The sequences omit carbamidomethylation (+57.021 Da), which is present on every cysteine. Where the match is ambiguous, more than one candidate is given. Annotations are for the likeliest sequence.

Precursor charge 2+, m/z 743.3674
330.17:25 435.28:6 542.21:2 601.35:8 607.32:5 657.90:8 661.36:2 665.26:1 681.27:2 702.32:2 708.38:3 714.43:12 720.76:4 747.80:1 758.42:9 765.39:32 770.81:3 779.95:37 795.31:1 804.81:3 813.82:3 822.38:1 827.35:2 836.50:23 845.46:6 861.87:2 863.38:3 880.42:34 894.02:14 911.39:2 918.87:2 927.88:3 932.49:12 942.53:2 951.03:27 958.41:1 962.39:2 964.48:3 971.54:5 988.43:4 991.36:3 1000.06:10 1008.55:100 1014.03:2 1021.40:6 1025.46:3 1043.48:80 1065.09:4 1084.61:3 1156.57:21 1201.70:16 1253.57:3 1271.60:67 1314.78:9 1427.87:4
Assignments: 435.28 (y3 +FLR), 607.32 (y5 +GD), 708.38 (y6 +T), 765.39 (y7 +G), 880.42 (y8 +D), 1043.48 (y9 +Y), 1156.57 (y10 +I), 1271.60 (y11 +D), 330.17 (b3 +TLD), 863.38 (y8-NH3), 1025.46 (y9-H2O), 1253.57 (y11-H2O)
Top candidate: TLDIYDGTGDFLR (0.99)
PTMs: none | Molecular formula: C66H100N16O23 | Monoisotopic mass: 1484.7147 Da | Precursor error: +3.7 ppm | Matched intensity: 43% | Bond coverage: 8 of 12 | Residues the ladder does not order: T1-L2, G9-D10, F11-R13

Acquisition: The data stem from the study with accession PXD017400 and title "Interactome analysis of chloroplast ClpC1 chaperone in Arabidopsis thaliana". Sample source (organism): Arabidopsis thaliana. Sample details: material: rosette leaf, StrepTactin affinity eluate. Enzyme: trypsin. The instrument used was Q Exactive.